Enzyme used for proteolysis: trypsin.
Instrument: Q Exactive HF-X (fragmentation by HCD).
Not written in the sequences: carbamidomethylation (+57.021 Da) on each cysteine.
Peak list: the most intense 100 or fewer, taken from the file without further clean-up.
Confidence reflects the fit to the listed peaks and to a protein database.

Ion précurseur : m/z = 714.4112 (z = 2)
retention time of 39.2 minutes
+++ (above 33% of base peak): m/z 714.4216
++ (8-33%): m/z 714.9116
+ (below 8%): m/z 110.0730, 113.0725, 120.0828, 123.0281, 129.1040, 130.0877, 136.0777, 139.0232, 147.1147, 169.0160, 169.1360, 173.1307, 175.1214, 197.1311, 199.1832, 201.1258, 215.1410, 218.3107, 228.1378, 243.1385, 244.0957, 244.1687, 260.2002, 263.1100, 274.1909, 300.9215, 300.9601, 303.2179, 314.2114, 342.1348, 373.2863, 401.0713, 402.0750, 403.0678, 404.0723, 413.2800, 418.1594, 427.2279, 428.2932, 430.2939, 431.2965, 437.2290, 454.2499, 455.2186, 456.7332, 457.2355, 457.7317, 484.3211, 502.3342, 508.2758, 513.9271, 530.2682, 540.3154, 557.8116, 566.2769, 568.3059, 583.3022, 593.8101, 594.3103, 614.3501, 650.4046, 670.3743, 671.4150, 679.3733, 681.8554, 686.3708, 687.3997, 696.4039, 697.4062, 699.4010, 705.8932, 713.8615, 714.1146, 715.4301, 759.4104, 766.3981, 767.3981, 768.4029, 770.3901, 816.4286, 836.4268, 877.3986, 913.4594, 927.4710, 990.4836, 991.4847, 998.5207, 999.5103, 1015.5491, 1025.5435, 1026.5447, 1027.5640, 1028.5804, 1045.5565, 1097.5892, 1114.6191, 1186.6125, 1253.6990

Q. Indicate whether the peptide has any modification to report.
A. Negative.

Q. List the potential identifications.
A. SIIVAQEAADRVR - 0.99

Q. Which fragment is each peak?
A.
ion	m/z
a2	173.1307
y1	175.1214
b2	201.1258
y2	274.1909
b3	314.2114
b4	413.2800
y3	430.2939
y3 iso1	431.2965
b5	484.3211
y9++	508.2758
y10++	557.8116
y11++	614.3501
y6-NH3	670.3743
y6	687.3997
precursor-NH3++	705.8932
y8-NH3	927.4710
b10	998.5207
y9	1015.5491
y10-NH3	1097.5892
y10	1114.6191
b12	1253.6990

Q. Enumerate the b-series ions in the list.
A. b2, b3, b4, b5, b10 and b12.